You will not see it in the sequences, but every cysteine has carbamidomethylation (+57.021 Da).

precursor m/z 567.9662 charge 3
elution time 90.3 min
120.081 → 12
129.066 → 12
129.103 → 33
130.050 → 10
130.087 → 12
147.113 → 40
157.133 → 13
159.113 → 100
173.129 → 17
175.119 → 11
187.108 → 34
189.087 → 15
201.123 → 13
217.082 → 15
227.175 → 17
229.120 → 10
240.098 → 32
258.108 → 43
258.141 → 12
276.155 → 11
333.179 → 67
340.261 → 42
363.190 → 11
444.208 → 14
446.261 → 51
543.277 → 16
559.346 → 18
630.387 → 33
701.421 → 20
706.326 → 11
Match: SVEQVISEEAAIIGEK
Estimated confidence: 99%
Elemental formula: C73H124N18O28 | Calculated mass: 1700.8832 Da | Explained intensity: 82% | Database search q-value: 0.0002 | Precursor neutral mass: 1700.877 Da
Peak annotations:
129.10 → y1-H2O
130.09 → y1-NH3
147.11 → y1
159.11 → a2
173.13 → internal IS-CO
187.11 → b2
189.09 → internal SE-CO
201.12 → internal IS
217.08 → internal SE
227.18 → internal II
229.12 → internal VE
240.10 → internal EQ-H2O
258.11 → internal EQ
276.16 → y2
333.18 → y3
444.21 → b4
446.26 → y4
543.28 → b5
559.35 → y5
630.39 → y6
701.42 → y7

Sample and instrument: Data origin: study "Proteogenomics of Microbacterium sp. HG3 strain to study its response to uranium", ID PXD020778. Sample organism: Microbacterium sp. The digestion used trypsin. Spectra from Q Exactive HF.